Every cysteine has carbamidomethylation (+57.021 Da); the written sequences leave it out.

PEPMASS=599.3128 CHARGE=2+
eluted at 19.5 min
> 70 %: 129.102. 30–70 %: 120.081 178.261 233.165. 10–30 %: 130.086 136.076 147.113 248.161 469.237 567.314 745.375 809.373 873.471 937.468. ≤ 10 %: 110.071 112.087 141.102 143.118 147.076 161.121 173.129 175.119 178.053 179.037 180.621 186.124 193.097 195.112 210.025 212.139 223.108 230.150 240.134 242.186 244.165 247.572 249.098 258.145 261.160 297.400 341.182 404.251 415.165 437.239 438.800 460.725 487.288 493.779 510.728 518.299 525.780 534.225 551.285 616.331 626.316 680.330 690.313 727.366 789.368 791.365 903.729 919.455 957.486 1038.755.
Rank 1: FLKEEM[Oxidation]GVTK
Estimated probability: 99%
Competing matches: n/a
Mods: oxidation on M6 | Elemental formula: C53H88N12O17S | Intensity explained: 79% | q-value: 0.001 | Neutral mass: 1196.611 Da
Peak annotations: 120.081 [F immonium]; 129.102 [y1-H2O]; 130.086 [y1-NH3]; 147.113 [y1]; 230.150 [y2-H2O]; 233.165 [a2]; 240.134 [KE-H2O internal]; 242.186 [LK internal]; 248.161 [y2]; 258.145 [KE internal]; 261.160 [b2]; 404.251 [y4]; 437.239 [y8-CH4SO++]; 460.725 [y8-NH3++]; 469.237 [y8++]; 487.288 [y5-CH4SO]; 493.779 [y9-CH4SO++]; 518.299 [b4]; 525.780 [y9++]; 534.225 [KEEM[Oxidation] internal]; 551.285 [y5]; 567.314 [precursor-CH4SO++]; 616.331 [y6-CH4SO]; 680.330 [y6]; 745.375 [y7-CH4SO]; 791.365 [y7-H2O]; 809.373 [y7]; 873.471 [y8-CH4SO]; 919.455 [y8-H2O]; 937.468 [y8]

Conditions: The digest was prepared with trypsin. Fragmentation by HCD; spectra measured on Orbitrap Fusion Lumos.